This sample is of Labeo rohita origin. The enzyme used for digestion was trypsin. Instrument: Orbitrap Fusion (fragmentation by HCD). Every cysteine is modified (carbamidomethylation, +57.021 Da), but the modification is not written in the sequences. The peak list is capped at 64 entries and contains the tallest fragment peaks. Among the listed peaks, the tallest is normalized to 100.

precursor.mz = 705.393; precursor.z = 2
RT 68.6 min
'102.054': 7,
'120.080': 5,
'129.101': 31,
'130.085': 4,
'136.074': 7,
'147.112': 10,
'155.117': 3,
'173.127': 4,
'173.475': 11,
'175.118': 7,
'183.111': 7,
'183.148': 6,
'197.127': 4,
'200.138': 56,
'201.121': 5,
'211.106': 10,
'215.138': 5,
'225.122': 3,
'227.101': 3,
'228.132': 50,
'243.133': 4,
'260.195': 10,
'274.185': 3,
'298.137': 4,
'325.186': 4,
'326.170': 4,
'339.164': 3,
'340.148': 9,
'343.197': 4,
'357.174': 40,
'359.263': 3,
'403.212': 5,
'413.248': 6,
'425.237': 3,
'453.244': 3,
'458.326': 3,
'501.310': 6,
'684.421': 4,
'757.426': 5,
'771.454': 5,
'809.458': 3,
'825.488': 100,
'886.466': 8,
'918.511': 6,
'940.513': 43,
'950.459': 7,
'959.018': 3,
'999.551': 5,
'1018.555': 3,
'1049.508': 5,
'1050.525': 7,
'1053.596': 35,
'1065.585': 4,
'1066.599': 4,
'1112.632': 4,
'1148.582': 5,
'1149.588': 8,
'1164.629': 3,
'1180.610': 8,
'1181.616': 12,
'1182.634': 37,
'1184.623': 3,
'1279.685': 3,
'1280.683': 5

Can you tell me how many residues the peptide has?
The peptide is 12 residues long.

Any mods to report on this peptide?
No, none.

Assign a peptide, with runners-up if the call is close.
NLEIDPNIQVVR
ID confidence: 99%

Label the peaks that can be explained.
imm(E) 102.054, y1 175.118, a2 200.138, b2-NH3 211.106, int LE-CO 215.138, int LE-H2O 225.122, b2 228.132, int LE 243.133, y2 274.185, int PNI 325.186, int IDP 326.170, b3-H2O 339.164, b3-NH3 340.148, b3 357.174, y7^2+ 413.248, int PNIQ 453.244, y4 501.310, y7 825.488, y8 940.513, y9 1053.596, y10-H2O 1164.629, y10 1182.634

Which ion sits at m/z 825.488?
m/z 825.488: y7, the last 7 residues (PNIQVVR), charge 1+.